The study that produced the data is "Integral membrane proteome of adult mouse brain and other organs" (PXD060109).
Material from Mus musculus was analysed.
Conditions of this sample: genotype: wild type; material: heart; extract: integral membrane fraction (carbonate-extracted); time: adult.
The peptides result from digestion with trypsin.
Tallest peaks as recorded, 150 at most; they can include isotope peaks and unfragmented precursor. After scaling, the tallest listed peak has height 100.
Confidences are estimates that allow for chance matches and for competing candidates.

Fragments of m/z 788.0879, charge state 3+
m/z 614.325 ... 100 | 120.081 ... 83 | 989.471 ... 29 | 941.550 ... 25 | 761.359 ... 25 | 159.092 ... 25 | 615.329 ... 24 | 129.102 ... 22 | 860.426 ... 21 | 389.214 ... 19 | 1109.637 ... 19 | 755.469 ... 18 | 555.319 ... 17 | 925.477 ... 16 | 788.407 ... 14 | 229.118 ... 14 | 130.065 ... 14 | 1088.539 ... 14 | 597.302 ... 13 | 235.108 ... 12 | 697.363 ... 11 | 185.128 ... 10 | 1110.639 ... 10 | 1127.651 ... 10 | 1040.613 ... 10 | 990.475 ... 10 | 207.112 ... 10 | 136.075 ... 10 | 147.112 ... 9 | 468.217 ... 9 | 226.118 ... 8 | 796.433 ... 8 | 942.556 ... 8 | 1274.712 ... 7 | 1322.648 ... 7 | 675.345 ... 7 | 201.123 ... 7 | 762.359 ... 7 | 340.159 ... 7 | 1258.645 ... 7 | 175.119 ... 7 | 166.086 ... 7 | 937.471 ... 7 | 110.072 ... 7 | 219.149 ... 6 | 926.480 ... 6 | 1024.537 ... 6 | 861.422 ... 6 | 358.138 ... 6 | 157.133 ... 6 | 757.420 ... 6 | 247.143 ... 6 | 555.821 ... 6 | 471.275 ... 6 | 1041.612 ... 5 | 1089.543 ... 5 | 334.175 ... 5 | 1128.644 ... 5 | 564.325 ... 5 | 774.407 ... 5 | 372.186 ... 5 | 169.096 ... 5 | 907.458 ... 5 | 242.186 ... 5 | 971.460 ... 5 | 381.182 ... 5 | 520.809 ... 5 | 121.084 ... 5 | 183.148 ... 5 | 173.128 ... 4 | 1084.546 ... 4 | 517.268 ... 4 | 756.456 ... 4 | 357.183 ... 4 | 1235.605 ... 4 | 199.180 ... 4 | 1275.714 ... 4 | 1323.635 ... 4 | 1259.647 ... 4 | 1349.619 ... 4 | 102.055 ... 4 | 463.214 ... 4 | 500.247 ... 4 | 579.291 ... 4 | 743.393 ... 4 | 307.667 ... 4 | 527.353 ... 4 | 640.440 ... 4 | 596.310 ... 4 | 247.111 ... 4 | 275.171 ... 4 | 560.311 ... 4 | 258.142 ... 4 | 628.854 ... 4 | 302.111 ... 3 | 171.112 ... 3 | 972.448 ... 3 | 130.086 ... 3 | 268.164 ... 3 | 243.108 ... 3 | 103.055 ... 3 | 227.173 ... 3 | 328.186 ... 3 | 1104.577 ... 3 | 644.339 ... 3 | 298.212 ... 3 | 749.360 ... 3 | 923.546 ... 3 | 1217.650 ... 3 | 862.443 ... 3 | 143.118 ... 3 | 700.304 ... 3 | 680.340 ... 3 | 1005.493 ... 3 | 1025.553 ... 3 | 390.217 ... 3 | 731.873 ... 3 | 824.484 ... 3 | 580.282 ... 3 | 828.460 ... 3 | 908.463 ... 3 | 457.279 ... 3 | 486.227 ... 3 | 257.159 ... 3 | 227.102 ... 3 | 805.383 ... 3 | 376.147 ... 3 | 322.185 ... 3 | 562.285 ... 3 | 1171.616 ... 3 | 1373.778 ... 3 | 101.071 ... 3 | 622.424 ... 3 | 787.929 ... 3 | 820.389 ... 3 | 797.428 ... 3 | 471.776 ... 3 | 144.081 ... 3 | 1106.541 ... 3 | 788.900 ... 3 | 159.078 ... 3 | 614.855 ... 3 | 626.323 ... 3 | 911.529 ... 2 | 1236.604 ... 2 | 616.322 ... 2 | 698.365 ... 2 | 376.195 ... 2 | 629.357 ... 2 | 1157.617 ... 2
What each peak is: y1 (147.112), y2 (275.171), y3 (389.214), y4 (517.268), y5 (614.325), y5 2+ (307.667), y6 (761.359), y6 2+ (381.182), y7 (860.426), y8 (989.471), y9 (1088.539), y10 (1235.605), y11 (1322.648), b2 (185.128), b3 (298.212), b5 (527.353), b6 (640.440), b7 (755.469), b8 (941.550), b8 2+ (471.275), b9 (1040.613), b9 2+ (520.809), b10 (1127.651), b10 2+ (564.325), b11 (1274.712), b12 (1373.778), y1-H2O (129.102), y1-NH3 (130.086), y2-H2O (257.159), y2-NH3 (258.142), y3-NH3 (372.186), y4-NH3 (500.247), y5-NH3 (597.302), y6-CH4SO (697.363), y7-CH4SO (796.433), y8-CH4SO (925.477), y8-H2O (971.460), y8-NH3 (972.448), y9-CH4SO (1024.537), y10-CH4SO (1171.616), y11-CH4SO (1258.645), b6-H2O (622.424), b10-H2O (1109.637), b10-H2O 2+ (555.319), b11-H2O 2+ (628.854), a2 (157.133), int ID-CO (201.123), int SF-CO (207.112), int FV-CO (219.149), int PQ (226.118), int ID (229.118), int SF (235.108), int LK (242.186), int QN (243.108), int VM[Oxidation] (247.111), int FV (247.143), int DW (302.111), int VEV (328.186), int VSF (334.175), int PQN (340.159), int SFVE (463.214), int PQNQ (468.217), Q immonium (101.071), E immonium (102.055), F immonium (120.081), W immonium (159.092), F immonium iso1 (121.084), y3 iso1 (390.217), b8 2+ iso1 (471.776), b10-H2O 2+ iso1 (555.821), y5 iso1 (615.329), b11-H2O 2+ iso1 (629.357), y6-CH4SO iso1 (698.365), y6 iso1 (762.359), y7 iso1 (861.422), y8-CH4SO iso1 (926.480), b8 iso1 (942.556), y8 iso1 (990.475), b9 iso1 (1041.612), y9 iso1 (1089.543), b10-H2O iso1 (1110.639), y10 iso1 (1236.604), y11-CH4SO iso1 (1259.647), b11 iso1 (1275.714)
Ranking:
- LALKTIDWVSFVEVM[Oxidation]PQNQK (99%)
Modifications: oxidation on M15; Chemical formula: C108H172N26O31S; Precursor error: +0.7 ppm; Backbone bonds with an ion: 17 of 19; Source protein: ATP synthase peripheral stalk subunit d, mitochondrial (Atp5pd, Q9DCX2); Protein positions: 6-25